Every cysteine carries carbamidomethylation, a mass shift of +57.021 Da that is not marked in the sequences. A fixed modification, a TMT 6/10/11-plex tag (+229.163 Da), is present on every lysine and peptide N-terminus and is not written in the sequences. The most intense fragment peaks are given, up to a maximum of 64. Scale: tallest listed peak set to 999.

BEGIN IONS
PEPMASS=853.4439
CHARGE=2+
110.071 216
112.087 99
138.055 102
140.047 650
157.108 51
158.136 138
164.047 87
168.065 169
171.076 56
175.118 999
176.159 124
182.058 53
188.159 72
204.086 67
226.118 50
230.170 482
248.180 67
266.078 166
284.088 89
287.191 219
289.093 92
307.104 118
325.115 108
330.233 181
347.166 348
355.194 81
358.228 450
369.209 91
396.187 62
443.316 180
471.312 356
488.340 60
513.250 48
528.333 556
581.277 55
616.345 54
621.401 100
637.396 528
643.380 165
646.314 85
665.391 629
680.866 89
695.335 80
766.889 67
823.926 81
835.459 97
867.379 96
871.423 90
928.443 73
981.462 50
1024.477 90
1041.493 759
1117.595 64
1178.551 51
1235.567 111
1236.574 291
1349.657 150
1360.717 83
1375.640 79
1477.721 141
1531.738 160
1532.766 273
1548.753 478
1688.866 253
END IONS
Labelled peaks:
175.118 y1
347.166 y3
646.314 y6
871.423 y8
928.443 y9
1041.493 y10
1178.551 y11
1235.567 y12
287.191 b1
358.228 b2
471.312 b3
528.333 b4
665.391 b5
835.459 b7
1117.595 b10
157.108 y1-H2O
330.233 a2
443.316 a3
637.396 a5
171.076 internal-P[Oxidation]G
226.118 internal-PQ
396.187 internal-P[Oxidation]GPQ
110.071 immonium H
112.087 immonium R-NH3
230.170 intact tag
Rank 1: GALGHP[Oxidation]GPQGLEGDR
Confidence: strong
PTMs: oxidation on P6
Theoretical neutral mass: 1704.8746 Da
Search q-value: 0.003
Stretches of unproven order: P8-Q9, L11-E12, G13-D14

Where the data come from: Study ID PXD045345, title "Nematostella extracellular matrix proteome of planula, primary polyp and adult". The sample was prepared from Nematostella vectensis. Digest: trypsin. Run on Q Exactive.